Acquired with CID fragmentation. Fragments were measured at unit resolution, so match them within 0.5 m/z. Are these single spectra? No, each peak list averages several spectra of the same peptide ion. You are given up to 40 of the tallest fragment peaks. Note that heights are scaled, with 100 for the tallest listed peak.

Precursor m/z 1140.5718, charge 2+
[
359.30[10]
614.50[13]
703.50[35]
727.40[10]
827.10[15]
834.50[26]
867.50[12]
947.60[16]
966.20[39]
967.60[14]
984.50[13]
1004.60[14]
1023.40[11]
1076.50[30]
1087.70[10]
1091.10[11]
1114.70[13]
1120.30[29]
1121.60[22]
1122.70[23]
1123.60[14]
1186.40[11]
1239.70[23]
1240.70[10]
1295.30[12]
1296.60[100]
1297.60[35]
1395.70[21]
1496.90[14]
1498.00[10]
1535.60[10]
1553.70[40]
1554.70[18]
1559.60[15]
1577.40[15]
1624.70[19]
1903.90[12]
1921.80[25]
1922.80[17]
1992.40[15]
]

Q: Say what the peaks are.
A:
ion	m/z
y(3)	359.30
y(6)	703.50
y(7)	834.50
y(8)	947.60
y(9)	1076.50
y(10)	1239.70
y(11)	1296.60
y(12)	1395.70
y(13)	1496.90
y(14)	1553.70
y(15)	1624.70
b(8)	727.40
b(11)	984.50
b(19)	1921.80
y(14)-H2O	1535.60
b(10)-H2O	867.50
b(12)-H2O	1023.40
b(13)-H2O	1186.40
b(16)-H2O	1559.60
b(19)-H2O	1903.90
y(10) M+1	1240.70
y(11) M+1	1297.60
y(13) M+1	1498.00
y(14) M+1	1554.70
b(19) M+1	1922.80

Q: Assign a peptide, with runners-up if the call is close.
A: IDDVAAAAGTVGYELMC(+57.02)ALALR - secure

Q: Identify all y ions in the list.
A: y3, y6, y7, y8, y9, y10, y11, y12, y13, y14 and y15.